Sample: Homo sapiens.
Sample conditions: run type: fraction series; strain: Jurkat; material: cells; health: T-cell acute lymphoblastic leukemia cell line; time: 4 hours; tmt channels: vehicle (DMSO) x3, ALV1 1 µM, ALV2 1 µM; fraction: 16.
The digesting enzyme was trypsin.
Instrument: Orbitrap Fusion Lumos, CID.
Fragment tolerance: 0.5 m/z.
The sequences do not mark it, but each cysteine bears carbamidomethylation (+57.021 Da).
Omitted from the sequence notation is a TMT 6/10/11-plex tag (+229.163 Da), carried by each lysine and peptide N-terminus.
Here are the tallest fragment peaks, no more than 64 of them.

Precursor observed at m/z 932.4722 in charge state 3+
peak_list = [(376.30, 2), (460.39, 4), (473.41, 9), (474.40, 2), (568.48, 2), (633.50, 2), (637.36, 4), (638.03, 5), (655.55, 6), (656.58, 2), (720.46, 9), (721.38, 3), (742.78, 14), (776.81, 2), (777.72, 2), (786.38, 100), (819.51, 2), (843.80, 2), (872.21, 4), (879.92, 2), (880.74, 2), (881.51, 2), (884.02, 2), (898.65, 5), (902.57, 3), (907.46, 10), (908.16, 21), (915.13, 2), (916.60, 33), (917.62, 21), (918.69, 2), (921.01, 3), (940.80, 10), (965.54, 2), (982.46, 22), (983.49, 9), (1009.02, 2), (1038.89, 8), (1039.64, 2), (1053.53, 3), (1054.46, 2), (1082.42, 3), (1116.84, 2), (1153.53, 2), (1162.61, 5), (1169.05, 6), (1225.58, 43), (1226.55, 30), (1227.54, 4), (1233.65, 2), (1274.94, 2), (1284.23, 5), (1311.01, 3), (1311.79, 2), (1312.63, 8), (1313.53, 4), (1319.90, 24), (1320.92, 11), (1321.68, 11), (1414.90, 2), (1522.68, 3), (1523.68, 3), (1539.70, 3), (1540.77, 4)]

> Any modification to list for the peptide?
None.

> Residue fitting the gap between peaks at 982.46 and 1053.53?
It works out to 71.07, which fits alanine (A) (residue mass 71.04).

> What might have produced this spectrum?
TECCSDAGDSPLKPVSCPK, 0.99

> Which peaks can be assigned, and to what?
460.39 -> b2 | 473.41 -> y2 | 474.40 -> y2 iso1 | 633.50 -> y3 | 720.46 -> y4 | 721.38 -> y4 iso1 | 742.78 -> y9++ | 786.38 -> y10++ | 819.51 -> y5 | 872.21 -> y12++ | 907.46 -> y13++ | 916.60 -> y6 | 917.62 -> y6 iso1 | 940.80 -> b13++ | 982.46 -> b6 | 983.49 -> b6 iso1 | 1053.53 -> b7 | 1054.46 -> b7 iso1 | 1225.58 -> b9 | 1226.55 -> b9 iso1 | 1312.63 -> b10 | 1313.53 -> b10 iso1 | 1522.68 -> b12 | 1523.68 -> b12 iso1

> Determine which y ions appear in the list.
y2, y3, y4, y5, y6, y9, y10, y12 and y13.